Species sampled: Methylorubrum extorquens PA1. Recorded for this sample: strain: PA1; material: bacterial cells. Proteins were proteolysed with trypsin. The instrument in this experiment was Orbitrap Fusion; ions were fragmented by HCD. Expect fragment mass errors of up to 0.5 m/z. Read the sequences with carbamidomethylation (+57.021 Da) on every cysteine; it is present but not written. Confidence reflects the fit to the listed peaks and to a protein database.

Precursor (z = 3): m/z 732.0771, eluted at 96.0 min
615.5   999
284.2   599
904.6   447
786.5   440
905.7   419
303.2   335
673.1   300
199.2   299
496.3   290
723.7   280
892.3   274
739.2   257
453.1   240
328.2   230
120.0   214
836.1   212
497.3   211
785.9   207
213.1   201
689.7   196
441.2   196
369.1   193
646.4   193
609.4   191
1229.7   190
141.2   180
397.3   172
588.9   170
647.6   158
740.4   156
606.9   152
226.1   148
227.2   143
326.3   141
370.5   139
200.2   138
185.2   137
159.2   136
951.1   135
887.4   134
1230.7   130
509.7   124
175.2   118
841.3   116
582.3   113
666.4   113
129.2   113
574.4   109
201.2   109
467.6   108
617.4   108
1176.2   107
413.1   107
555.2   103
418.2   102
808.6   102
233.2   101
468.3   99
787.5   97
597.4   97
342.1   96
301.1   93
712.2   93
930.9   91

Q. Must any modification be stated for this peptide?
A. No modifications to list.

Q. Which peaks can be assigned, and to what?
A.
175.2: y1
303.2: y2
418.2: y3
904.6: y7
1229.7: y10
615.5: y10(2+)
673.1: y11(2+)
785.9: y13(2+)
892.3: y15(2+)
689.7: y18(3+)
129.2: b2
226.1: b3
1230.7: y10 iso1

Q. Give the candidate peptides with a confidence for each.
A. GAPADLVLIDPDLPYLLDKR (almost certain, 99%)

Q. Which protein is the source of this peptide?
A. Dihydroorotase (BK022_24310, A0A1S1P0F7), residues 375 to 394; it is shared, with other genes numbering 1.

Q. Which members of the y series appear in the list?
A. y1, y2, y3, y7, y10, y11, y13, y15 and y18.

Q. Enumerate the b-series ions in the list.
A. b2 and b3.

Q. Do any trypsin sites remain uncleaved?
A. 1 (after K19).